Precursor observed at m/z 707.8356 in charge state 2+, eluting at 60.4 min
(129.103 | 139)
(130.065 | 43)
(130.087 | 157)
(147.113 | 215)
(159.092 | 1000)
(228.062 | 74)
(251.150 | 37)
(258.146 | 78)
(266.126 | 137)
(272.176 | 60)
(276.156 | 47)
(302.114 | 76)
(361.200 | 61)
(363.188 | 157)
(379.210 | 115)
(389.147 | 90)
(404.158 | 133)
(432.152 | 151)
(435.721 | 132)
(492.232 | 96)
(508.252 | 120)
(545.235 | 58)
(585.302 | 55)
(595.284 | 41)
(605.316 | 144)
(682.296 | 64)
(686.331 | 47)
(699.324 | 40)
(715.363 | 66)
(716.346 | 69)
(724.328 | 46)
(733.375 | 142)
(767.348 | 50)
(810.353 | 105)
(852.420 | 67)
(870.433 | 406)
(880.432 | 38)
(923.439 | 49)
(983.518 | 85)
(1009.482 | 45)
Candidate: [Carbamyl]-SDWIHQLESEK
Conf.: secure
Formula: C61H91N17O22 | Theoretical neutral mass: 1413.6525 Da | Precursor error: +3.0 ppm | Matched intensity: 89% | Protein: Troponin T, slow skeletal muscle (TNNT1, P13805) | Organism: Homo sapiens | Observed mass: 1413.657 Da
Annotated peaks: 129.10 y1-H2O; 130.09 y1-NH3; 147.11 y1; 159.09 immonium W; 228.06 b2-H2O; 251.15 int IH; 258.15 y2-H2O; 266.13 int HQ; 276.16 y2; 302.11 int DW; 363.19 y3; 379.21 int IHQ; 404.16 a3; 432.15 b3; 435.72 y7 2+; 492.23 y4; 508.25 int HQLE; 545.24 b4; 585.30 y9 2+; 605.32 y5; 682.30 b5; 699.32 precursor-NH3 2+; 715.36 y6-H2O; 716.35 y6-NH3; 733.38 y6; 810.35 b6; 852.42 y7-H2O; 870.43 y7; 923.44 b7; 983.52 y8

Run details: The sample was sourced from Homo sapiens. Sample conditions: clinical group: histologically normal; time: adult; material: esophagus; extract: basic reversed-phase peptide fractionation; method: basic reversed-phase fractionation, LTQ Orbitrap Elite; fraction: 15. Note that fragmentation was by HCD.